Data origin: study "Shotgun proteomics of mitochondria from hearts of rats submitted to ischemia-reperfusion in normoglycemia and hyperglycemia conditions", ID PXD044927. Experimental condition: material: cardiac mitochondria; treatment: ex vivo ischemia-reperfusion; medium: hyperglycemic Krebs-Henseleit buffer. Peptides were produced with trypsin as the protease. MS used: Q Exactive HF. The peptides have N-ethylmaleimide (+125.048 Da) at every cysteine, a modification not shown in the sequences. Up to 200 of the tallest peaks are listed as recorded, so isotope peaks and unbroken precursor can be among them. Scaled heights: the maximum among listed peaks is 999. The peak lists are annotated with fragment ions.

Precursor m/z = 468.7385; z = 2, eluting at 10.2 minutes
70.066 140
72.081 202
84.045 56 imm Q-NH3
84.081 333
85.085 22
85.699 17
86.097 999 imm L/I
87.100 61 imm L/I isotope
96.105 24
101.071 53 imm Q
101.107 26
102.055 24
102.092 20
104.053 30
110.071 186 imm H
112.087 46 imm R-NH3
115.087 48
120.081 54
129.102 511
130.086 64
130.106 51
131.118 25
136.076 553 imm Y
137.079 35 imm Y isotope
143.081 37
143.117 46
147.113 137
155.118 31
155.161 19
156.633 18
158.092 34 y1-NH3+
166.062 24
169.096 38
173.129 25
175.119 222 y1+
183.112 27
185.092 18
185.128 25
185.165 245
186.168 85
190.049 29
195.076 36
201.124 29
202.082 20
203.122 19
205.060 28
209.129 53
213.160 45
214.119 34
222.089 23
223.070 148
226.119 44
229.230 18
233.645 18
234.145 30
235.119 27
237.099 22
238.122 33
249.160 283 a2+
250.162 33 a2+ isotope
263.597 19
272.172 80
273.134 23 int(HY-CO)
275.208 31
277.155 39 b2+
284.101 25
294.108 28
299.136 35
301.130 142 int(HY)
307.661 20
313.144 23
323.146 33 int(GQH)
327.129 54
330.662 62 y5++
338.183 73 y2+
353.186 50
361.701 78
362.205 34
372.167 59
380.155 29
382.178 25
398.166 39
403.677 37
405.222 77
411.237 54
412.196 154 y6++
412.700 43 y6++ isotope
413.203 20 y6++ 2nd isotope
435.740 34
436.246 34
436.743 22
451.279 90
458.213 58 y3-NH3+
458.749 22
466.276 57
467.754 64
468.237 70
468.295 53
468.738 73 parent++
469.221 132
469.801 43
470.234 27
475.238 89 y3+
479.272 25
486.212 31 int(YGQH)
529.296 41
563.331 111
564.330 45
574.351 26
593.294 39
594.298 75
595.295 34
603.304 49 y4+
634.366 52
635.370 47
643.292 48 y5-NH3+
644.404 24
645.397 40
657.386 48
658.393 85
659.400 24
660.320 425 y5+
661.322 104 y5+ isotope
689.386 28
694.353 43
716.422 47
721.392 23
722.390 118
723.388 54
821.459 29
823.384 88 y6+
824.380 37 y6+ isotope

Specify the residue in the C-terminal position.
Arginine (R).

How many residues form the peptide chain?
The peptide has 7 residues.

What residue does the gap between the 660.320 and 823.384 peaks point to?
The spacing comes out at 163.064. That corresponds to tyrosine (Y), residue mass 163.063.

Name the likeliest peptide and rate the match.
LYGQHYR
Match confidence: firm

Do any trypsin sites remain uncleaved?
The peptide contains none.

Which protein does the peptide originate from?
Ectonucleoside triphosphate diphosphohydrolase 2 (Entpd2, O35795), residues 228 to 234 (other genes whose proteins hold it: 1).